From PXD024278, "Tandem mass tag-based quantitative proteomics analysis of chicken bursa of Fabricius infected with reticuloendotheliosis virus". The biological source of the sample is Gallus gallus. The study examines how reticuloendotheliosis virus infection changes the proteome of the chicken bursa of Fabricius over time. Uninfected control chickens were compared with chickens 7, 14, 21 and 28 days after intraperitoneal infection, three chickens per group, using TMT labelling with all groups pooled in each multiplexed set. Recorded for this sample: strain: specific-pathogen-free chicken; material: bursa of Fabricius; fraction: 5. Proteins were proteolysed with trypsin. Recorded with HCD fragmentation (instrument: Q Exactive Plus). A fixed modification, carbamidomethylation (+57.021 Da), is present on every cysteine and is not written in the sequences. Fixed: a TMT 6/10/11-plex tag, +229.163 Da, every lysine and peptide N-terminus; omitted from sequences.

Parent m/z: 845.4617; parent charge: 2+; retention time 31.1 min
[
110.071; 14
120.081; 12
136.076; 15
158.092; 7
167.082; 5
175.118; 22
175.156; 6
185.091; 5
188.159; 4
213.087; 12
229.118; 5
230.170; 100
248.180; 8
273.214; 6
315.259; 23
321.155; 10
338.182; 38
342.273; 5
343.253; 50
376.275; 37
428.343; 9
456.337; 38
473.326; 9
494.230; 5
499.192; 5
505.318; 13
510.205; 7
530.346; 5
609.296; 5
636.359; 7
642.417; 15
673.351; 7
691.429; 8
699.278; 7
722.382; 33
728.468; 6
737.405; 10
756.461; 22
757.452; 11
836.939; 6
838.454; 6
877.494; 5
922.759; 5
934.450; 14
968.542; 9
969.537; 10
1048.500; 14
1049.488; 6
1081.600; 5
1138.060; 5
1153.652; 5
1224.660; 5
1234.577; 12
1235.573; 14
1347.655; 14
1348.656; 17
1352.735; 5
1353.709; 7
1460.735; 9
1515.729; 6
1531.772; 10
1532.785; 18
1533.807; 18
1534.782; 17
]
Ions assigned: y1 +R (175.118) | y2 +Y (338.182) | y5 +AAE (609.296) | y6 +I (722.382) | y8 +PD (934.450) | y9 +N (1048.500) | y10 +W (1234.577) | y11 +L (1347.655) | b1 +L (343.253) | b2 +L (456.337) | b3 +W (642.417) | b4 +N (756.461) | b6 +PD (968.542) | b10 (1352.735) | y1-NH3 (158.092) | y2-NH3 (321.155) | a1 (315.259) | a2 (428.343) | a4 (728.468) | prec-NH3^2+ (836.939) | int PD-CO (185.091) | int PD (213.087) | int DI (229.118) | immonium Y (136.076) | whole tag (230.170) | b6 isotope (969.537) | y10 isotope (1235.573) | y11 isotope (1348.656)
Candidate sequences:
#1 LLWNPDIAAEYR (confidence 0.99)
Modifications: only the fixed ones | Molecular formula: C76[13C]4H121N18[15N]O21 | Theoretical neutral mass: 1688.9089 Da | Precursor mass error: -0.0 ppm | Intensity explained: 62% | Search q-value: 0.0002 | Protein: Assembly factor for spindle microtubules (ASPM, A0A8V0Y0G6) | Precursor neutral mass: 1688.909 Da | Residues whose order the peaks leave open: P5-D6, A8-E10